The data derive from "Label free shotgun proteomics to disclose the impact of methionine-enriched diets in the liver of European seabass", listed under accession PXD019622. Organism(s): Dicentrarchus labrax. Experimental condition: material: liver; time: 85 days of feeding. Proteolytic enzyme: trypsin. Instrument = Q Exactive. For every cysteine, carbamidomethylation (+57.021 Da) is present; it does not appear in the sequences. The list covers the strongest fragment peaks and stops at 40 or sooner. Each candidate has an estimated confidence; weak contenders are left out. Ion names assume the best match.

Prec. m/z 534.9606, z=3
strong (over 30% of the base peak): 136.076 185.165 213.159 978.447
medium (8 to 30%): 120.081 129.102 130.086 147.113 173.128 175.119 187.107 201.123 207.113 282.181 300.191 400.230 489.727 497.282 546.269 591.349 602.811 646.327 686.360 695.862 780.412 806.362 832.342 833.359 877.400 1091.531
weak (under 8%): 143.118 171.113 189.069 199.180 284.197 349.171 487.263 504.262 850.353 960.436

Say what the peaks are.
147.113 (y1); 349.171 (y3); 806.362 (y7); 877.400 (y8); 978.447 (y9); 489.727 (y9++); 1091.531 (y10); 546.269 (y10++); 602.811 (y11++); 646.327 (y12++); 695.862 (y13++); 213.159 (b2); 129.102 (y1-H2O); 130.086 (y1-NH3); 960.436 (y9-H2O); 185.165 (a2); 173.128 (int SL-CO); 187.107 (int VS); 201.123 (int SL); 282.181 (int LVS-H2O); 300.191 (int LVS)

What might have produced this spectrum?
#1 VLVSLLTAGRDESDK (prob. 0.99)

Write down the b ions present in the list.
b2.

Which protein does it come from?
Annexin (anxa4, A0A8P4KQ98), residues 153 to 167.